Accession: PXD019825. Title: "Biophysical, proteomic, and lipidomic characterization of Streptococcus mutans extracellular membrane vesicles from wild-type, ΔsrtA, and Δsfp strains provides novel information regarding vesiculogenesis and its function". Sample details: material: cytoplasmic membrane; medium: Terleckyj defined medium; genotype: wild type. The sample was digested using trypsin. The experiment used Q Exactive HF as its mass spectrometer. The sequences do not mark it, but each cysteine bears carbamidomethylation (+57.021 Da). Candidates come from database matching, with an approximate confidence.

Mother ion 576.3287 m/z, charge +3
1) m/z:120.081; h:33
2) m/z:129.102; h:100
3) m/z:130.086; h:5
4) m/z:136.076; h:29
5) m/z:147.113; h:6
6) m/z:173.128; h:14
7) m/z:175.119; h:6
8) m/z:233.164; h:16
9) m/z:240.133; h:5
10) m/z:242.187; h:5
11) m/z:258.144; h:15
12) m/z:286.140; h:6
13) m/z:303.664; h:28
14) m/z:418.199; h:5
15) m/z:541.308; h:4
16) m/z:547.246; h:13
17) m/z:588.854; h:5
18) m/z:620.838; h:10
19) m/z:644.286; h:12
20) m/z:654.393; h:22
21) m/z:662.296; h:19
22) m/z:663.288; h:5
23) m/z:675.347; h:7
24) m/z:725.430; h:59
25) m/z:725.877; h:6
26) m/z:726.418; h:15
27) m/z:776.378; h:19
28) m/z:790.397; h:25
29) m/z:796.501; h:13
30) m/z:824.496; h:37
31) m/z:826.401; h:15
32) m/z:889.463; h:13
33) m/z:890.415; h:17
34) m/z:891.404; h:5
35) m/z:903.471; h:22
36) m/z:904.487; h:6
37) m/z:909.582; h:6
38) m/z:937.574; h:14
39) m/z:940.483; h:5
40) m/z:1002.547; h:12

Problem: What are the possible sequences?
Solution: {"AIREALAVLKEQEEK": "firm, 99%"}

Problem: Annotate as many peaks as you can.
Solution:
129.102	y1-18
725.430	b7
824.496	b8
790.397	y6
903.471	y7
654.393	b6
662.296	y5
726.418	b13^2
258.144	y2-18
937.574	b9
796.501	a8
1002.547	y8
644.286	y5-18
620.838	y11-17^2
147.113	y1
909.582	a9
130.086	y1-17
588.854	b11-18^2
242.187	internal LK
541.308	b5